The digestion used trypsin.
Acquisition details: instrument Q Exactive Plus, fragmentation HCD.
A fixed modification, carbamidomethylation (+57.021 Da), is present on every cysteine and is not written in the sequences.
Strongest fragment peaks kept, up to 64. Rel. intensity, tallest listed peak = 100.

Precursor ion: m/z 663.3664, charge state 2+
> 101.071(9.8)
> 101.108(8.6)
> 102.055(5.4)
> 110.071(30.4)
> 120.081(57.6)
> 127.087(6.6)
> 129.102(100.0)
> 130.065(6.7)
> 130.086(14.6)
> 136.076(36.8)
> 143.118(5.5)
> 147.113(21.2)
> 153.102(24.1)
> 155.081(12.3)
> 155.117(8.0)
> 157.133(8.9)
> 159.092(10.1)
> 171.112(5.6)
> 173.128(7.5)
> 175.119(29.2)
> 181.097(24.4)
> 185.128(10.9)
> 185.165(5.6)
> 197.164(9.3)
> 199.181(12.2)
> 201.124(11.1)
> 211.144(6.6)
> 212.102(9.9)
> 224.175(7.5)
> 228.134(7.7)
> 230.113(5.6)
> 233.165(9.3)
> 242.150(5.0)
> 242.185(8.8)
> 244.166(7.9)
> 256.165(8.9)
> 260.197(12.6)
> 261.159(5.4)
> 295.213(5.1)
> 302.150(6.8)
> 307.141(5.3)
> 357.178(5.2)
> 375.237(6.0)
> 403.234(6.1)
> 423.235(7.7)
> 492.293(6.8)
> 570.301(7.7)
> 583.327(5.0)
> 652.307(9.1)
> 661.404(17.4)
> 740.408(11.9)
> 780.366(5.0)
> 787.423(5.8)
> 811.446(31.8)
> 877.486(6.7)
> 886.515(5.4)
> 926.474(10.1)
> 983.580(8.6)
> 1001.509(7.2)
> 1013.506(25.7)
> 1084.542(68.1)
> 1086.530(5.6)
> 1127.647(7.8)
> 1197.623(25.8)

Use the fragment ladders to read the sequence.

The precursor at m/z 663.3664, charge 2+, has a neutral mass of 1324.718 Da.

y series, C-terminal end first, starting from the mass of water plus a proton (19.018):
y1 175.119: +156.101 = R
y3 423.235: +248.116 = a gap that may be F + T (this step gives no order)
y4 570.301: +147.066 = F
y6 740.408: +170.107 = a gap that may be A + V, or G + L/I (this step gives no order)
y7 811.446: +71.038 = A
y8 926.474: +115.028 = D
y9 1013.506: +87.032 = S
y10 1084.542: +71.036 = A
y11 1197.623: +113.081 = L/I
Intact peptide (MH+) less the final y ion: 128.10 = K

What the steps support is KLASDA[gap 170.107]F[gap 248.116]R; they leave the rest open. L is written for L/I.

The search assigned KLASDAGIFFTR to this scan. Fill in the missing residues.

GI weighs 170.106, for the gap of 170.107.
FT weighs 248.116, for the gap of 248.116.
Peptide mass: 1324.714 Da (calculated).

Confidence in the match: 99%
Annotation: 101.108 = a1; 120.081 = immonium F; 175.119 = y1; 224.175 = b2-18; 242.150 = internal AGI; 242.185 = b2; 295.213 = b3-18; 357.178 = internal DAGI; 423.235 = y3; 570.301 = y4; 740.408 = y6; 811.446 = y7; 926.474 = y8; 1013.506 = y9; 1084.542 = y10; 1197.623 = y11